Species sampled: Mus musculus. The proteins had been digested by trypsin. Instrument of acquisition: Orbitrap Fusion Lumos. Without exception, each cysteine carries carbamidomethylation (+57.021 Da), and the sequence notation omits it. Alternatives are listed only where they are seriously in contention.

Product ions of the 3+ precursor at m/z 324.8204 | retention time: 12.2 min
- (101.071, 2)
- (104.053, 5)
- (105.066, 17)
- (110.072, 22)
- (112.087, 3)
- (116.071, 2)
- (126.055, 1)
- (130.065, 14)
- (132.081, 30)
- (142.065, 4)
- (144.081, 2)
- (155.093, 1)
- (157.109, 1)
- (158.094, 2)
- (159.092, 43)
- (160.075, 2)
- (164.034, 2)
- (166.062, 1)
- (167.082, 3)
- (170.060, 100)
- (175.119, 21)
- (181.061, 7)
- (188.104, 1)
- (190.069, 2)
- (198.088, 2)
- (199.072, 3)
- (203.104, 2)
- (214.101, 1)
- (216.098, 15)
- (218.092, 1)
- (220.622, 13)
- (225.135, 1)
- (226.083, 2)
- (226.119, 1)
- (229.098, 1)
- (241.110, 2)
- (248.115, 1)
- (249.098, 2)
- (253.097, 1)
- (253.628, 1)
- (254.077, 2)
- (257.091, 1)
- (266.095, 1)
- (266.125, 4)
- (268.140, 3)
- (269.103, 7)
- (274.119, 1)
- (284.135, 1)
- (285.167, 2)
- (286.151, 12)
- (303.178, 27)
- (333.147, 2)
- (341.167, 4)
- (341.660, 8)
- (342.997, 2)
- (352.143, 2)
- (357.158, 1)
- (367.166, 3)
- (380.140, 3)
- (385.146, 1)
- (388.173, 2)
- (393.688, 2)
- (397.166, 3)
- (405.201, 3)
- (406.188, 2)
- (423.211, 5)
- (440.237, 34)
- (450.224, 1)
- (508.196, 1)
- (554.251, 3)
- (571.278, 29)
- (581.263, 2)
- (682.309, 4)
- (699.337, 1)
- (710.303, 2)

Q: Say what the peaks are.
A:
y1: 175.119
y2: 303.178
y3: 440.237
y3++: 220.622
y4: 571.278
y5: 699.337
y6++: 393.688
b2: 274.119
y1-H2O: 157.109
y1-NH3: 158.094
y2-H2O: 285.167
y2-NH3: 286.151
y3-NH3: 423.211
y4-NH3: 554.251
y5-NH3: 682.309
y5-NH3++: 341.660
internal SQ-CO: 188.104
internal SQ-H2O: 198.088
internal SQ: 216.098
internal HQ: 266.125
internal QMH: 397.166
imm Q: 101.071
imm M: 104.053
imm H: 110.072
imm R-NH3: 112.087
imm W: 159.092

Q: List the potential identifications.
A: WSQMHQR
Estimated confidence: confident

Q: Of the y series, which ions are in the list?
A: y1, y2, y3, y4, y5 and y6.